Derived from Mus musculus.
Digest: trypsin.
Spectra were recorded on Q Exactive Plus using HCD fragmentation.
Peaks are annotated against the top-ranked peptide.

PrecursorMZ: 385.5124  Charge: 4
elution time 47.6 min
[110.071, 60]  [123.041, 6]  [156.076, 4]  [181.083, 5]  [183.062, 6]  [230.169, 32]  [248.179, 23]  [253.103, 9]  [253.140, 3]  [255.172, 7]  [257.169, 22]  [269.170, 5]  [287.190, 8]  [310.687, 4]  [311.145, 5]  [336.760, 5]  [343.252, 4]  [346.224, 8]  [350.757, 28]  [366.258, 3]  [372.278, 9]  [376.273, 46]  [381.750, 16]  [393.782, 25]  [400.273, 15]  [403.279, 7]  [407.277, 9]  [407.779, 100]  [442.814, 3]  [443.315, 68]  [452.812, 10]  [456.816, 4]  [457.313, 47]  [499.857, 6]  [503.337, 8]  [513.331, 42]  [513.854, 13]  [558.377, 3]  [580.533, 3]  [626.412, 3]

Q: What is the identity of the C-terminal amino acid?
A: Lysine (K)

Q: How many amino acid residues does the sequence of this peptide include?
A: The peptide is 7 residues long.

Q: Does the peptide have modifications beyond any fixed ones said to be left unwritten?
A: Yes. On the peptide: a TMT 6/10/11-plex tag on the N-terminus, a TMT 6/10/11-plex tag on K2 and a TMT 6/10/11-plex tag on K7.

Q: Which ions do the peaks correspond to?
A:
110.07 immonium H
230.17 intact tag
257.17 y2++
343.25 b1
350.76 b2++
376.27 y1
407.78 b3++
457.31 b4++
513.33 y2
513.85 b5++
626.41 y3

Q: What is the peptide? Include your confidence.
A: [+229.1629]-LK[+229.1629]NVIHK[+229.1629]
Conf.: 0.98

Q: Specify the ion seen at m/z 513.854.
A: Ion: b5++. m/z: 513.854. Corresponds to the first 5 residues (LKNVI), charge 2+.

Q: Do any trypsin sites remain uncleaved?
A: Cleavage did not occur after K2; the total is 1.